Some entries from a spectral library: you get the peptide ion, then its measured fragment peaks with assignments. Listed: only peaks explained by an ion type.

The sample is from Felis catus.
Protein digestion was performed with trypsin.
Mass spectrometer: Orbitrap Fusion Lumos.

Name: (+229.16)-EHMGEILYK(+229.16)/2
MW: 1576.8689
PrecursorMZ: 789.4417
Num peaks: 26
110.071 14 imm. H
230.169 100 cleaved tag
269.106 10 internal HM
331.217 36 a(1)+
359.212 60 b(1)+
376.275 59 y(1)+
468.274 16 a(2)+
496.271 48 b(2)+
539.337 48 y(2)+
599.318 12 a(3)+
610.338 18 y(8)++
627.311 32 b(3)+
652.420 37 y(3)+
684.331 21 b(4)+
765.507 27 y(4)+
780.434 21 precursor-H2O++
785.384 14 a(5)+
813.373 59 b(5)+
894.544 12 y(5)+
898.462 18 a(6)+
926.459 28 b(6)+
951.569 75 y(6)+
1039.537 28 b(7)+
1082.608 37 y(7)+
1202.603 10 b(8)+
1219.665 29 y(8)+
Reliability: 99%

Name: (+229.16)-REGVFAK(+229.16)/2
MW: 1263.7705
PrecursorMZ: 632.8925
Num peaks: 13
120.080 6 imm. F
230.170 28 cleaved tag
376.276 21 y(1)+
386.271 11 b(1)+
447.311 6 y(2)+
515.314 5 b(2)+
554.328 9 b(3)-H2O+
594.382 6 y(3)+
623.887 14 precursor-H2O++
624.380 100 precursor-NH3++
750.473 7 y(5)+
801.452 4 b(5)-NH3+
879.513 12 y(6)+
Reliability: 95%

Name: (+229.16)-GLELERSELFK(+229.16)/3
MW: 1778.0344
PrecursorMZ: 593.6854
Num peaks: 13
102.055 3 imm. E
120.080 19 imm. F
230.170 24 cleaved tag
262.175 4 y(2)++
376.275 56 y(1)+
400.275 4 b(2)+
523.343 100 y(2)+
572.312 6 b(8)++
636.427 42 y(3)+
747.455 5 y(4)-H2O+
765.469 33 y(4)+
1014.577 10 b(7)+
1143.618 10 b(8)+
Reliability: 95%

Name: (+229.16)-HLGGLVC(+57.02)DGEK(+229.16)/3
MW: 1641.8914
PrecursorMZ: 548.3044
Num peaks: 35
133.042 16 imm. C(cam)
230.169 21 cleaved tag
260.106 2 internal VC(+57.02)
269.170 7 b(3)++
276.064 11 internal C(+57.02)D
297.681 45 b(4)++
333.085 7 internal C(+57.02)DG
339.233 2 a(1)+
354.223 38 b(5)++
367.228 22 b(1)+
375.132 2 internal VC(+57.02)D
376.275 46 y(1)+
403.757 6 b(6)++
410.196 7 y(5)-H2O++
419.201 8 y(5)++
480.312 13 b(2)+
487.306 4 y(2)-H2O+
505.317 15 y(2)+
516.276 2 y(7)-H2O++
537.334 9 b(3)+
541.286 3 b(8)++
544.328 5 y(3)-H2O+
562.338 78 y(3)+
566.360 3 a(4)+
594.354 85 b(4)+
659.355 6 y(4)-H2O+
677.365 65 y(4)+
679.443 34 a(5)+
707.438 100 b(5)+
778.511 10 a(6)+
806.506 33 b(6)+
819.384 10 y(5)-H2O+
820.370 6 y(5)-NH3+
837.395 72 y(5)+
936.462 9 y(6)+
Reliability: 99%

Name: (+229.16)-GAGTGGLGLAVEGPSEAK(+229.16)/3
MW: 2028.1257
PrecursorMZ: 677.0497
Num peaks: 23
143.117 9 internal GL-CO
171.112 4 internal GL
229.117 4 internal VE
230.170 20 cleaved tag
358.226 4 b(2)+
376.275 32 y(1)+
380.723 11 y(5)++
447.312 45 y(2)+
576.352 11 y(3)+
630.340 26 b(6)+
663.385 18 y(4)+
742.424 4 y(5)-H2O+
743.423 16 b(7)+
760.439 39 y(5)+
800.444 100 b(8)+
817.460 48 y(6)+
913.529 34 b(9)+
928.493 9 y(7)-H2O+
946.502 24 y(7)+
984.564 42 b(10)+
1045.566 7 y(8)+
1083.631 11 b(11)+
1212.672 14 b(12)+
Reliability: 99%